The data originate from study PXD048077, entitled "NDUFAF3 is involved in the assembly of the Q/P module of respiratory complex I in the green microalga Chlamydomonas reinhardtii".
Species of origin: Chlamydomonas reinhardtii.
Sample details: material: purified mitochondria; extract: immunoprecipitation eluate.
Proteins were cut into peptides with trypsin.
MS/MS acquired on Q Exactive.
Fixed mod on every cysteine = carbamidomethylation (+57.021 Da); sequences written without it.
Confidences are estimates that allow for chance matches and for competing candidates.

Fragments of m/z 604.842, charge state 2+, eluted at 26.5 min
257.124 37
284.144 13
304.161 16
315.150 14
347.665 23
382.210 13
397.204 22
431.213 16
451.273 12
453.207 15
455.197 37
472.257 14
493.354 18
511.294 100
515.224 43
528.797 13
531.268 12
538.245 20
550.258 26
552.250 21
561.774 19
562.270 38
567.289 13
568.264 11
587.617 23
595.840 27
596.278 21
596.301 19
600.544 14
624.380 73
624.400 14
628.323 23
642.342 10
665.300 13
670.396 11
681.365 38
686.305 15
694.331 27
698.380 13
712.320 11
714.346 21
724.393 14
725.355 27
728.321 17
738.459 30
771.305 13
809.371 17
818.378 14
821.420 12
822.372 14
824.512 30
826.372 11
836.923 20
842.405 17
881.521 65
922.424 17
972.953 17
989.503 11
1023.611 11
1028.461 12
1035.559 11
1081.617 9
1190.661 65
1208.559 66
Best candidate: QGAAGSLLPPAAR
Confidence in the match: almost certain
Calculated mass: 1207.6673 Da
Matched intensity: 29%
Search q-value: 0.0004
Protein's organism: Chlamydomonas reinhardtii
Precursor neutral mass: 1207.669 Da
Stretches of unproven order: Q1-G2, S6-L7, P9-R13
Peak assignments:
b3 257.124
y5 511.294
b7-H2O 567.289
b7-NH3 568.264
parent-H2O²⁺ 595.840
y6 624.380
b8-NH3 681.365
b8 698.380
y8 824.512
y9 881.521
y11 1023.611